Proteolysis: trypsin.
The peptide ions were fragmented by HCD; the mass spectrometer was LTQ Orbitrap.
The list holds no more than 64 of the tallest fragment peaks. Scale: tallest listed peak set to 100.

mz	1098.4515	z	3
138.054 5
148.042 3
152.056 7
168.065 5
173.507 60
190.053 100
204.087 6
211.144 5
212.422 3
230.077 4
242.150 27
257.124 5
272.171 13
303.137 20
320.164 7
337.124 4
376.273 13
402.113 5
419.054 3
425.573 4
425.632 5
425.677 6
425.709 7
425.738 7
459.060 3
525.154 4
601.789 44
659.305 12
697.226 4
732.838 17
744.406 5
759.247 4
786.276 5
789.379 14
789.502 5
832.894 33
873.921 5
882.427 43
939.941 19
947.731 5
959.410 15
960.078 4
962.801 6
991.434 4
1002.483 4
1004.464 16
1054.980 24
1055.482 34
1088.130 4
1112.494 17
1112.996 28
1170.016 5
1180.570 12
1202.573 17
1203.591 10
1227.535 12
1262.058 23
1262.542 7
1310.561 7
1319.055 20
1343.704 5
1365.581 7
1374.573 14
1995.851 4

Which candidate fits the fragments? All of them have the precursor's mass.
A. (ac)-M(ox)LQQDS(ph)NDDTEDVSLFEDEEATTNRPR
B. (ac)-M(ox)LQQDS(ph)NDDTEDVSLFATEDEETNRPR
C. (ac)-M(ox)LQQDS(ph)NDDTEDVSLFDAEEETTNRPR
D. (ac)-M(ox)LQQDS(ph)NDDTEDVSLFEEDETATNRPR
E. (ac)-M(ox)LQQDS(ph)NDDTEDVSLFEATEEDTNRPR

Candidate C: (ac)-M(ox)LQQDS(ph)NDDTEDVSLFDAEEETTNRPR. The number of matched b and y ions is 15 for A, 14 for B, 17 for C, 14 for D and 14 for E.

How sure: 99%
Fragment annotation: 190.053 b1, 601.789 y10^2, 882.427 y15^2, 1055.482 y18^2 iso1, 832.894 y14^2, 1112.996 y19^2 iso1, 242.150 int. LQ, 1054.980 y18^2, 1319.055 y23-98^2, 303.137 b2, 939.941 y16^2, 732.838 y12^2, 1202.573 y10, 1112.494 y19^2, 1004.464 y17^2, 789.379 y13^2, 272.171 y2, 659.305 y11^2, 744.406 y6, 873.921 y15-17^2, 257.124 int. QQ, 1170.016 y20^2, 1002.483 y8, 230.077 int. ND